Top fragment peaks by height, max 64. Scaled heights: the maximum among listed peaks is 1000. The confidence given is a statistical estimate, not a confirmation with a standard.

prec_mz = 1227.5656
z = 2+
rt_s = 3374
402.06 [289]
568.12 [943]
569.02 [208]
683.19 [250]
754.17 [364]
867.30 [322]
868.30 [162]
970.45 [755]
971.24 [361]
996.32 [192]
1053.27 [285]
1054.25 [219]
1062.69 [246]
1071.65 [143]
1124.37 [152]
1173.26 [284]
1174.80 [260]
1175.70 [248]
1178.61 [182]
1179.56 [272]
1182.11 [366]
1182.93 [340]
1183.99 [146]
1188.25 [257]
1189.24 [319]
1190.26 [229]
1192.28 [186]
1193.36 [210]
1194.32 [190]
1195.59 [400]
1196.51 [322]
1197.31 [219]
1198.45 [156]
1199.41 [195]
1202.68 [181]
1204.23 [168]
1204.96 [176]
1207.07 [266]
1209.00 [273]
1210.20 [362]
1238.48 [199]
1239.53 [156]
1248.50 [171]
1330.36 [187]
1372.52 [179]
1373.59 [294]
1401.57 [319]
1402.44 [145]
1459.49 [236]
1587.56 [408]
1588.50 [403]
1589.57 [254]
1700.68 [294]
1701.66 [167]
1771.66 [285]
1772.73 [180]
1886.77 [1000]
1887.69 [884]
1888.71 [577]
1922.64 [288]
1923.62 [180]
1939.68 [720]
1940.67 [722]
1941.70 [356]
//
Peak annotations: 568.12 [y4], 683.19 [y5], 754.17 [y6], 867.30 [y7], 996.32 [y8], 1053.27 [y9], 1330.36 [y11], 1459.49 [y12], 1939.68 [y16], 970.45 [y16²⁺], 1062.69 [y18²⁺], 402.06 [b3], 1124.37 [b9], 1238.48 [b10], 1401.57 [b11], 1587.56 [b13], 1700.68 [b14], 1771.66 [b15], 1886.77 [b16], 1199.41 [y10-NH3], 1922.64 [y16-NH3], 1373.59 [a11], 569.02 [y4 13C], 868.30 [y7 13C], 1054.25 [y9 13C], 1239.53 [b10 13C], 1402.44 [b11 13C], 1588.50 [b13 13C], 1701.66 [b14 13C], 1772.73 [b15 13C], 1887.69 [b16 13C], 1923.62 [y16-NH3 13C], 1940.67 [y16 13C]
Leading candidate: [+57.0215]-LC[+57.0215]AIPNLRENYGELADC[+57.0215]C[+57.0215]TK 85%
PTMs: carbamidomethylation on the N-terminus, carbamidomethylation on C2, carbamidomethylation on C17 and carbamidomethylation on C18
Calculated mass: 2453.1138 Da
Error: +1.2 ppm
Bond coverage: 12 of 19
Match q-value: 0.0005
Precursor neutral mass: 2453.117 Da

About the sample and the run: The sample: material: liver. Protease used: trypsin. Fragmentation | CID. Fragments were measured at unit resolution, so match them within 0.5 m/z.